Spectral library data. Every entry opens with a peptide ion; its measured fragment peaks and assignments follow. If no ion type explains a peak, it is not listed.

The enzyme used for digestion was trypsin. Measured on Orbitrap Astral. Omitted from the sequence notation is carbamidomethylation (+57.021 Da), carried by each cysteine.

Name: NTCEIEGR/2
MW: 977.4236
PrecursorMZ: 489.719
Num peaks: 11
133.043 24 imm(C(cam))
175.119 29 y1
188.102 36 a2
216.097 27 b2
232.140 32 y2
361.182 39 y3
474.266 36 y4
481.204 30 precursor-17^2+
585.297 22 y5-18
603.309 82 y5
763.338 100 y6
P(correct): 99%